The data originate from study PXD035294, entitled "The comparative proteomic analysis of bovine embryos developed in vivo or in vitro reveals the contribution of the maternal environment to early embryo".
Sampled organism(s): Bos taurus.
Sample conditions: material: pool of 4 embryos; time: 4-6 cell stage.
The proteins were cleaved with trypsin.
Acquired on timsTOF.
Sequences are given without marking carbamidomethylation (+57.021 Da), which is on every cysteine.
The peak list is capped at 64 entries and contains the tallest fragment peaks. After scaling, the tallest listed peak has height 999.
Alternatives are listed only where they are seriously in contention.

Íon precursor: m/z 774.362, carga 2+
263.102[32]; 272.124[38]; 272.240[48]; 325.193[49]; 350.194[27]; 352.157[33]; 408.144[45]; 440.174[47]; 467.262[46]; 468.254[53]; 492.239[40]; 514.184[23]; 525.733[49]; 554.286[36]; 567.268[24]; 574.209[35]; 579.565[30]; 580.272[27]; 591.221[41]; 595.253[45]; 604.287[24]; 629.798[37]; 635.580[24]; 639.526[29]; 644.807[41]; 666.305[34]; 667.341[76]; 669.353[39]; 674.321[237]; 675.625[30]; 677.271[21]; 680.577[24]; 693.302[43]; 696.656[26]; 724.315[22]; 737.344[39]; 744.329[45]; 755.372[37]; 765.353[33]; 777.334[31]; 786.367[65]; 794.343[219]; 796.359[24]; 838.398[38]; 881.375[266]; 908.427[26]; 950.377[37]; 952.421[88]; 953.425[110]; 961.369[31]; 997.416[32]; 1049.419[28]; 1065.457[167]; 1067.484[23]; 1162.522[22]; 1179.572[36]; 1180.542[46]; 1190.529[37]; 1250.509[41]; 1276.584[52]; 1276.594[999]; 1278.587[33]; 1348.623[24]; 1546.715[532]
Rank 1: AEAPLNASTSDQSEK
Assignment confidence: 0.99
Runners-up: none in contention
Chemical formula: C62H102N18O28
Calculated monoisotopic mass: 1546.7111 Da
Share of listed intensity explained: 47%
Neutral mass: 1546.709 Da
Order not shown by the fragments: A1-E2, P4-N6, S10-K15
Assignments:
y_6 693.302
y_7 794.343
y_8 881.375
y_9 952.421
y_12 1276.594
y_13^2 674.321
b_3 272.124
b_7 667.341
y_7-NH3 777.334
y_11-NH3 1162.522
y_12-H2O^2 629.798
b_8-NH3 737.344
b_9-NH3 838.398
p-H2O^2 765.353